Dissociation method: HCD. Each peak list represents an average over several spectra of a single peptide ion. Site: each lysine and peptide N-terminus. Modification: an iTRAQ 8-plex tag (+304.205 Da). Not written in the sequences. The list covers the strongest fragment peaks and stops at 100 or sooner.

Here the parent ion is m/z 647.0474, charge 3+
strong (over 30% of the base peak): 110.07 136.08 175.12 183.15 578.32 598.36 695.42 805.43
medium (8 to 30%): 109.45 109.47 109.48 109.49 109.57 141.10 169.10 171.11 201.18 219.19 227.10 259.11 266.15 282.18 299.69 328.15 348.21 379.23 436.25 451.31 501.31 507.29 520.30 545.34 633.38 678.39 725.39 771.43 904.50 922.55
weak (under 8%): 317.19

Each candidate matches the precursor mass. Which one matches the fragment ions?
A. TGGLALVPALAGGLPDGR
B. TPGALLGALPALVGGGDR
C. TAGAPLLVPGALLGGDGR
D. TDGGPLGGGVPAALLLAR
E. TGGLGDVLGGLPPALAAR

E (TGGLGDVLGGLPPALAAR).

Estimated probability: 0.99
Assignments: {"141.10": "int(PA-28)", "169.10": "int(PA)", "171.11": "int(GL)", "175.12": "y1", "266.15": "int(PPA)", "282.18": "int(PAL)", "299.69": "y6^2", "317.19": "y3", "348.21": "y7^2", "379.23": "int(LPPA)", "501.31": "y5", "520.30": "b3", "598.36": "y6", "678.39": "y7-17", "695.42": "y7", "805.43": "b6", "904.50": "b7", "922.55": "y10"}